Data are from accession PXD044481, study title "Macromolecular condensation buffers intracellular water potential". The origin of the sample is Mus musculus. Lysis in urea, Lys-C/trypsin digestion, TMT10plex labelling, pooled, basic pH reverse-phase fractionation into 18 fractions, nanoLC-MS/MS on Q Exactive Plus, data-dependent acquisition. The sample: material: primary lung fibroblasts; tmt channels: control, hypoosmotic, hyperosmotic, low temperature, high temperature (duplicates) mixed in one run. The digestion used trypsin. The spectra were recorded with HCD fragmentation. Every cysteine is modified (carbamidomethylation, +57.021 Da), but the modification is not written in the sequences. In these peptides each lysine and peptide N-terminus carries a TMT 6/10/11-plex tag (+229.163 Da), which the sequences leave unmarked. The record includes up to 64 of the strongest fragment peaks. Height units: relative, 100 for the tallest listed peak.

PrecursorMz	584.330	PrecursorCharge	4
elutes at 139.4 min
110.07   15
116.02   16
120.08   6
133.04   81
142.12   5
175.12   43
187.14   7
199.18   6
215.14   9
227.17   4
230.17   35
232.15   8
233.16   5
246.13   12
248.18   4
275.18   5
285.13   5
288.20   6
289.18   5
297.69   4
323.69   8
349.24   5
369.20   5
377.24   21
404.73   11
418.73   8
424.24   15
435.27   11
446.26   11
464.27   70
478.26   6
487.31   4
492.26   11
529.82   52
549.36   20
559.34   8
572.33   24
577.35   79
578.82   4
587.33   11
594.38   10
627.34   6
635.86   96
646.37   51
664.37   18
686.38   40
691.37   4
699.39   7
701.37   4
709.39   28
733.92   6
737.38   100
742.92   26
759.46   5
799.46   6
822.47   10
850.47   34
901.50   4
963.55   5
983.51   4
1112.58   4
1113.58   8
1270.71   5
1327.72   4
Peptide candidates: {"FSLCILTPDKEHFIR": "99%"}
PTMs: only the fixed ones; Molecular formula: C102[13C]8H174N24[15N]2O27S; Calculated mass: 2333.2972 Da; Intensity explained: 81%; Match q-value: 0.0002; Residues whose order the peaks leave open: none
Marked peaks:
H immonium: 110.07
F immonium: 120.08
C(cam) immonium: 133.04
y1: 175.12
internal LT-CO: 187.14
internal IL-CO: 199.18
internal LT: 215.14
internal IL: 227.17
tag ion: 230.17
internal HF: 285.13
y2: 288.20
a1: 349.24
b1: 377.24
y8^3: 424.24
y3: 435.27
b2-H2O: 446.26
b2: 464.27
internal KE: 487.31
y6^2: 529.82
a3: 549.36
b3-H2O: 559.34
y4: 572.33
b3: 577.35
y7-NH3^2: 578.82
y7^2: 587.33
y8-NH3^2: 627.34
y8^2: 635.86
y9^2: 686.38
internal PDKE: 699.39
y5: 701.37
a4: 709.39
y10-H2O^2: 733.92
b4: 737.38
y10^2: 742.92
y11^2: 799.46
a5: 822.47
b5: 850.47
b6: 963.55
internal PDKEHF: 983.51
y8: 1270.71